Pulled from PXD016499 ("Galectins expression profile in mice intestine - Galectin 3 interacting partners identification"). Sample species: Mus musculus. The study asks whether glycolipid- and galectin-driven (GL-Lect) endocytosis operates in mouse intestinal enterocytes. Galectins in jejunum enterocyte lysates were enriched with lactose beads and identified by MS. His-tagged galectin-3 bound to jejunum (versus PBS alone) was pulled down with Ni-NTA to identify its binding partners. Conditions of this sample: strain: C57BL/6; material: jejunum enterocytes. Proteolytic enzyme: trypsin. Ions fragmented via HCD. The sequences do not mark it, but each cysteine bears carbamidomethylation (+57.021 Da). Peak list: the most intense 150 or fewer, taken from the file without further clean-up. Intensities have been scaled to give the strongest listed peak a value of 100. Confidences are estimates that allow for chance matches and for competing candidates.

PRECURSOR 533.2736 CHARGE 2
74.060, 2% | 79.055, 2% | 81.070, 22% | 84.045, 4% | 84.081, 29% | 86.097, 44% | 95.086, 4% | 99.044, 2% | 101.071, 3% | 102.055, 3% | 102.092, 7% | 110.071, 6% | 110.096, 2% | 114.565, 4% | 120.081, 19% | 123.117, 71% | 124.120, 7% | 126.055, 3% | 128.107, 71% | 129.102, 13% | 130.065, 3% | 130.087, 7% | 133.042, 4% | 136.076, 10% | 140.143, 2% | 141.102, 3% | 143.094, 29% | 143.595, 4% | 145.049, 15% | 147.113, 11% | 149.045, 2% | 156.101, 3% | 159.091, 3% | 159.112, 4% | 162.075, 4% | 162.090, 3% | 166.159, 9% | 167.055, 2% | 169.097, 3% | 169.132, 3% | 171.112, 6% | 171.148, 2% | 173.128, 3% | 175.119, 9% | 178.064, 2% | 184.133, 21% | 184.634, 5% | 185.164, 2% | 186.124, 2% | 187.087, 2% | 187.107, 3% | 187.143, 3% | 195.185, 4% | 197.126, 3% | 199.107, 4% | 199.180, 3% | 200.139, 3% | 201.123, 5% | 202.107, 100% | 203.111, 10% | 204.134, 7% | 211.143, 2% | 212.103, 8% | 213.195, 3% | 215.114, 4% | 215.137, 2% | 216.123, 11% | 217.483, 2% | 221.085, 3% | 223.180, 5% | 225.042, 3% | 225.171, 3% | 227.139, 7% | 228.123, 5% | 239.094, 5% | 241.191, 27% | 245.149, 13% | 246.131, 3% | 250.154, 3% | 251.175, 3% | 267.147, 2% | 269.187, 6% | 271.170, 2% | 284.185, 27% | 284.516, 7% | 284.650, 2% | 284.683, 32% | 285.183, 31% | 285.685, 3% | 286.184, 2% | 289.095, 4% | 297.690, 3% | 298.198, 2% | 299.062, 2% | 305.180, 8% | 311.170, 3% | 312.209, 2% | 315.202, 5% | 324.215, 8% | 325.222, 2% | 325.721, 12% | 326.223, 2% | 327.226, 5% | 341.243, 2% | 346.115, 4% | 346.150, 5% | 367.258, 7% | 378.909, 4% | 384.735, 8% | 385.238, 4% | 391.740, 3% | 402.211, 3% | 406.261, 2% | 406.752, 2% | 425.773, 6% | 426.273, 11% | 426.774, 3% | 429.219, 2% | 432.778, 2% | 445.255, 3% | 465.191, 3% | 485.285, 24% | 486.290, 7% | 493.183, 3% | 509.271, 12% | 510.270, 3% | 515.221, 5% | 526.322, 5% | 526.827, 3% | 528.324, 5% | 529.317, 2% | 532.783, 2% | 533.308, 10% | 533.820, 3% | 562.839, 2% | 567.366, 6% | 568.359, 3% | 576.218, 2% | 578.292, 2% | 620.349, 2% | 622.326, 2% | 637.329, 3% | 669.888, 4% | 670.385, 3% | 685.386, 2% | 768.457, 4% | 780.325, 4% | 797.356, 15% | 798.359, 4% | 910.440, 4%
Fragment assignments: 147.113 is y1 | 204.134 is y2 | 305.180 is y3 | 509.271 is y5 | 637.329 is y6 | 797.356 is y7 | 910.440 is y8 | 156.101 is b1 | 269.187 is b2 | 429.219 is b3 | 129.102 is y1-H2O | 130.087 is y1-NH3 | 186.124 is y2-H2O | 187.107 is y2-NH3 | 246.131 is y5-H2O++ | 780.325 is y7-NH3 | 251.175 is b2-H2O | 128.107 is a1 | 241.191 is a2 | 346.115 is internal CQG | 493.183 is internal CQGF | 74.060 is immonium T | 84.045 is immonium Q-NH3 | 84.081 is immonium K-NH3 | 86.097 is immonium L/I | 101.071 is immonium Q | 120.081 is immonium F | 133.042 is immonium C(cam) | 510.270 is y5 iso1 | 798.359 is y7 iso1
Matches:
1. (ac)-IICQGFTGK: likely, 75%
2. something unlisted: unlikely, 25%